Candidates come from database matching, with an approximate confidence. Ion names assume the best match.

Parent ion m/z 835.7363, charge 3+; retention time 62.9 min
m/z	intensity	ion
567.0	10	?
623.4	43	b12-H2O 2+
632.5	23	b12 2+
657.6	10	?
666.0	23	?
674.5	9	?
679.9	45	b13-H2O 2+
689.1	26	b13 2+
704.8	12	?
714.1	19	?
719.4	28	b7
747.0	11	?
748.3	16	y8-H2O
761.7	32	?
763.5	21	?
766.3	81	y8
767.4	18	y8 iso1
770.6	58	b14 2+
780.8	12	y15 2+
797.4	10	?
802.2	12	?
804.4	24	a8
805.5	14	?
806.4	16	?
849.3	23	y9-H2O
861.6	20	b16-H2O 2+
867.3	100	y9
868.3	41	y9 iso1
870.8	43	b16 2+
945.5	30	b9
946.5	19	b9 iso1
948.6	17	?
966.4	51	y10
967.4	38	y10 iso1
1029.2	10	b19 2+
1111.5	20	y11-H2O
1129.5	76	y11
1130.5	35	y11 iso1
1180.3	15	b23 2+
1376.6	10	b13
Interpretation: RSAGEAFIIC(cam)GTLYVTN(-nh3)GYSGGTK (very low, 35%)
Observed mass: 2504.187 Da

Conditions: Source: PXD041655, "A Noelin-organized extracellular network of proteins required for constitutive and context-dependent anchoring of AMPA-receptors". Species listed for the study: Mus musculus and Rattus norvegicus. Recorded for this sample: method: Orbitrap Elite, nanoLC-MS/MS, CID top-10, positive; genotype: wild type; treatment: affinity purification with anti-His-tag antibody. Digestion of the proteins employed trypsin. Fragmentation mode: CID. MS2 resolution: low (0.5 m/z tolerance).